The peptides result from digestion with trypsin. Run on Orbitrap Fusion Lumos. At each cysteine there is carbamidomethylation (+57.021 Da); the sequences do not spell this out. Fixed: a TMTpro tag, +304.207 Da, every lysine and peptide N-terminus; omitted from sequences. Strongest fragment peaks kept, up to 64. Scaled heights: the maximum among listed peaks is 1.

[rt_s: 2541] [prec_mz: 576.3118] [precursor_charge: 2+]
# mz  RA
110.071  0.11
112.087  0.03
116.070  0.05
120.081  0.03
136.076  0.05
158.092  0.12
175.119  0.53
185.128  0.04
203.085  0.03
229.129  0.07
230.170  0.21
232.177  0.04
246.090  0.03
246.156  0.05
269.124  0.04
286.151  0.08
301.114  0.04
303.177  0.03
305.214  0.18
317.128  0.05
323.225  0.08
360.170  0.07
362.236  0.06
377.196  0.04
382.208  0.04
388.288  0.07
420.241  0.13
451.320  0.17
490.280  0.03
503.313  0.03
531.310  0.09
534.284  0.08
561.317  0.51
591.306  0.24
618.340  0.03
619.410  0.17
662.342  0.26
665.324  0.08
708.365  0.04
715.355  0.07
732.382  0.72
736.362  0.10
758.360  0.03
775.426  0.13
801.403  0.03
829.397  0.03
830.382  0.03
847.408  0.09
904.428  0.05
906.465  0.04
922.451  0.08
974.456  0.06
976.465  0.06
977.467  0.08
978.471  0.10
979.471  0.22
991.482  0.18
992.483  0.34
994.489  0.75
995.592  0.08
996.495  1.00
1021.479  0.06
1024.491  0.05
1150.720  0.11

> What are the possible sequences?
1) GNDAIMAR (0.99)

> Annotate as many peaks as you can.
175.119 -> y1 | 246.156 -> y2 | 377.196 -> y3 | 490.280 -> y4 | 561.317 -> y5 | 362.236 -> b1 | 591.306 -> b3 | 662.342 -> b4 | 775.426 -> b5 | 906.465 -> b6 | 158.092 -> y1-17 | 229.129 -> y2-17 | 360.170 -> y3-17 | 301.114 -> int(NDA) | 112.087 -> imm. R-17 | 305.214 -> cleaved tag
Looks chimeric with: DNMALQR (2+), giving 303.177 -> y2 | 534.284 -> b2 | 618.340 -> y5 | 665.324 -> b3 | 732.382 -> y6 | 736.362 -> b4